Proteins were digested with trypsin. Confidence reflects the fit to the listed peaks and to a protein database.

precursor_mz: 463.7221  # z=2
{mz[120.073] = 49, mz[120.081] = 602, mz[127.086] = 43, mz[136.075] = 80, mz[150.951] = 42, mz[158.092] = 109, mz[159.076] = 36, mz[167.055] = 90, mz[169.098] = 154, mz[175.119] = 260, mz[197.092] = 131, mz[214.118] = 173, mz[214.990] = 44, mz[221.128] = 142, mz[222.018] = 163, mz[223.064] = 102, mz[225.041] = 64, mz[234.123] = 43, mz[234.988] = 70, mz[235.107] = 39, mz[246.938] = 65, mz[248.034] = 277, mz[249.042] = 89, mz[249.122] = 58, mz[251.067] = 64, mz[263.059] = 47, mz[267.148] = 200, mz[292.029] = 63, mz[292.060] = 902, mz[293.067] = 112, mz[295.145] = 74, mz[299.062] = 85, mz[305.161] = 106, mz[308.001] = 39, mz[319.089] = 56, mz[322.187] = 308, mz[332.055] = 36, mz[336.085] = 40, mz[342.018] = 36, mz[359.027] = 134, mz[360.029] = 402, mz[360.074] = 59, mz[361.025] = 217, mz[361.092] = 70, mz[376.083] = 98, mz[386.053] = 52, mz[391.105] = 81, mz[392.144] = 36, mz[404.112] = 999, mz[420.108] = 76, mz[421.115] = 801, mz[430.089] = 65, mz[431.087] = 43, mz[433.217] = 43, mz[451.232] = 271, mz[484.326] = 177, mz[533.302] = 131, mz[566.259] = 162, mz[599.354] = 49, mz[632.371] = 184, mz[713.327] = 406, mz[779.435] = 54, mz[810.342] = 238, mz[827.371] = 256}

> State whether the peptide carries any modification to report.
No, none to report.

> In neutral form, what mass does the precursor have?
Neutral mass = 2 × (m/z − 1.00728) = 925.430 Da.

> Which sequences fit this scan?
VNFDEFR [high]

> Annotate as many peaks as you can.
120.08 = imm(F), 158.09 = y1-NH3, 175.12 = y1, 197.09 = b2-NH3, 214.12 = b2, 305.16 = y2-NH3, 322.19 = y2, 392.14 = int FDE, 433.22 = y3-H2O, 451.23 = y3, 566.26 = y4, 713.33 = y5, 810.34 = y6-NH3, 827.37 = y6

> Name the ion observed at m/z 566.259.
You are looking at y4 at m/z 566.259, which corresponds to the last 4 residues (DEFR), charge 1+.

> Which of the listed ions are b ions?
b2.

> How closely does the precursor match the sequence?
Since the calculated m/z is 463.7220, the error works out to +0.3 ppm.